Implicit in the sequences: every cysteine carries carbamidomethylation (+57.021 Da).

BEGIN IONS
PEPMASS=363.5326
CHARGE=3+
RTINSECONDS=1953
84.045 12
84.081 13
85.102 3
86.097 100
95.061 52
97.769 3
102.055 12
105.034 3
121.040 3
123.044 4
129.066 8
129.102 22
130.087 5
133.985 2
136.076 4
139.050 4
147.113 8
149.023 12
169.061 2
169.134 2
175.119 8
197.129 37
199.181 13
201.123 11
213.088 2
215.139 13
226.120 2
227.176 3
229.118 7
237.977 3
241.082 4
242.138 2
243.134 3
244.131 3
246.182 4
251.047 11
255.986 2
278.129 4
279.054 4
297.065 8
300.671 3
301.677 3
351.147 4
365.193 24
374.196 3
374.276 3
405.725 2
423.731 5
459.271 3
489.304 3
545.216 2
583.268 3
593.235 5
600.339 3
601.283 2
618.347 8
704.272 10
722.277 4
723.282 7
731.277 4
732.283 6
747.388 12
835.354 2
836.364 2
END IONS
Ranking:
  EIVEEDKVK [0.99]
Modifications: none | Chemical formula: C47H81N11O18 | Calculated mass: 1087.5761 Da | Mass error: -0.1 ppm | Bonds covered: 7 of 8 | Order taken from the database: E1-I2
Peak identities:
- imm(E-H2O), 84.045
- imm(K-NH3), 84.081
- imm(L/I), 86.097
- a1, 102.055
- y1-H2O, 129.102
- y1-NH3, 130.087
- y1, 147.113
- a2, 215.139
- b2, 243.134
- y2, 246.182
- y5-H2O²⁺, 300.671
- y6-H2O²⁺, 365.193
- y6²⁺, 374.196
- y3, 374.276
- y7²⁺, 423.731
- y4, 489.304
- y5-H2O, 600.339
- y5, 618.347
- y6, 747.388

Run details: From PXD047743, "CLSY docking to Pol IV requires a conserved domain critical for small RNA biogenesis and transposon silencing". The biological source of the sample is Arabidopsis thaliana. Sample conditions: material: flowers, immunoprecipitated. Protease: trypsin. Acquired on Q Exactive.